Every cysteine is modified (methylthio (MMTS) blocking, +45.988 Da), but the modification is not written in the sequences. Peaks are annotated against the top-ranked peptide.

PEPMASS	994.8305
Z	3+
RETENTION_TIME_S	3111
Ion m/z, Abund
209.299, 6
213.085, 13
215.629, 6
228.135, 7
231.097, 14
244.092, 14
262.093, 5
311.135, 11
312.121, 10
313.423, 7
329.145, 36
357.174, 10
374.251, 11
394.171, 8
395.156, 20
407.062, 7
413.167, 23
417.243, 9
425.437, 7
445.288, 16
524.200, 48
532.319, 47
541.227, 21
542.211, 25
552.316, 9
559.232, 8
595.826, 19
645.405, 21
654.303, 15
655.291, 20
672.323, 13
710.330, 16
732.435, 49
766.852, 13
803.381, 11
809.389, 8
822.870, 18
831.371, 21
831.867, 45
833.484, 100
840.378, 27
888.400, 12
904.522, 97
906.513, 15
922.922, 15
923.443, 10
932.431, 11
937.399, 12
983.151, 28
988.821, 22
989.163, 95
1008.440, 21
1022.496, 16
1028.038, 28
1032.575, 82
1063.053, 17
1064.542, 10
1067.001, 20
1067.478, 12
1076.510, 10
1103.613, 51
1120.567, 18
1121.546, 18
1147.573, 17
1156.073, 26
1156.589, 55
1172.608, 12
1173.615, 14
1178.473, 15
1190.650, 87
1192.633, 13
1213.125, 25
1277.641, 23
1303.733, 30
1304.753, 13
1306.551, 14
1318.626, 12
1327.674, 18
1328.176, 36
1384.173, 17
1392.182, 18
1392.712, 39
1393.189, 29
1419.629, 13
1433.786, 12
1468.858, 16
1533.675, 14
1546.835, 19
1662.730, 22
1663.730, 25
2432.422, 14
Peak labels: 374.251 y3, 445.288 y4, 532.319 y5, 645.405 y6, 732.435 y7, 833.484 y8, 417.243 y8++, 904.522 y9, 1032.575 y10, 1103.613 y11, 552.316 y11++, 1190.650 y12, 595.826 y12++, 1303.733 y13, 1546.835 y15, 1063.053 y20++, 1120.567 y21++, 1156.073 y22++, 1327.674 y25++, 1392.182 y26++, 329.145 b3, 559.232 b5, 672.323 b6, 840.378 b15++, 1173.615 y12-NH3, 1147.573 y22-NH3++, 311.135 b3-H2O, 312.121 b3-NH3, 413.167 b4-NH3, 541.227 b5-H2O, 542.211 b5-NH3, 654.303 b6-H2O, 655.291 b6-NH3, 1306.551 b12-NH3, 1419.629 b13-NH3, 710.330 b13-NH3++, 1533.675 b14-NH3, 766.852 b14-H2O++, 1662.730 b15-NH3, 831.371 b15-H2O++, 831.867 b15-NH3++, 888.400 b16-NH3++, 1067.001 b20-NH3++, 988.821 precursor-H2O+++, 989.163 precursor-NH3+++, 213.085 internal-ET-H2O, 228.135 internal-LN, 231.097 internal-ET, 244.092 internal-NE, 357.174 internal-LNE, 1328.176 y25++ iso1, 1663.730 b15-NH3 iso1
Call: QAETELADAHEQLNELSAQATSISAAKR (near certain, 99%)
Modifications: none
Formula: C123H204N38O48
Intensity explained: 68%
Backbone bonds with an ion: 18 of 27
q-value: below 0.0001
Protein match: Myosin heavy chain, muscle-like (LOC103512418, A0A3Q0IZQ4)
Protein positions: 968-995
Observed mass: 2981.470 Da

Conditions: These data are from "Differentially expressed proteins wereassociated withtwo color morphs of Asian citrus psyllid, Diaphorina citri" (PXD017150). This sample is of Diaphorina citri origin. Digestion enzyme: trypsin. Acquired on Q Exactive.